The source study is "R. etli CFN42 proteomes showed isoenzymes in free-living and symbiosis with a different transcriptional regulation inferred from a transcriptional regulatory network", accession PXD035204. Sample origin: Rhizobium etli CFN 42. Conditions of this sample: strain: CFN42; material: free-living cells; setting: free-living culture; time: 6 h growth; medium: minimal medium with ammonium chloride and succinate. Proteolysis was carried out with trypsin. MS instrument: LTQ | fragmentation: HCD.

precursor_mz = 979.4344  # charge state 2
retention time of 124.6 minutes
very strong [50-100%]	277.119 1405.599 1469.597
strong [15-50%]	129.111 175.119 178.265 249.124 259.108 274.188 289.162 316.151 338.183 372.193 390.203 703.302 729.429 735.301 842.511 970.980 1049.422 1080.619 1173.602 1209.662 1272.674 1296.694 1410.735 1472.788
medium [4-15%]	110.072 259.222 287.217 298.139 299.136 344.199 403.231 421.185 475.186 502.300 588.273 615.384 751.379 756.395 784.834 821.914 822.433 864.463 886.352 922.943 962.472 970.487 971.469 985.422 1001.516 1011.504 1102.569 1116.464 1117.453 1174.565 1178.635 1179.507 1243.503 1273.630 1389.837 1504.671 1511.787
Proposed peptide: EFIVPEGHYFM[+15.9949]MGDNR
Match confidence: 60%
Also possible: EFIVPEGHYFMM[+15.9949]GDNR, probability 40%
From protein: Signal peptidase I (lepB, Q2KAE4)
Organism: Rhizobium etli
Ion assignments for the leading candidate: immonium H at 110.072, y1 at 175.119, a2 at 249.124, b2-H2O at 259.108, b2 at 277.119, y2 at 289.162, b3-H2O at 372.193, b3 at 390.203, int. PEGH at 421.185, y12-CH4SO++ at 703.302, y12++ at 735.301, y13++ at 784.834, y7 at 886.352, y8-CH4SO at 985.422, y8 at 1049.422, y10-CH4SO at 1179.507, y10 at 1243.503, y12-CH4SO at 1405.599, y12 at 1469.597, y13-CH4SO at 1504.671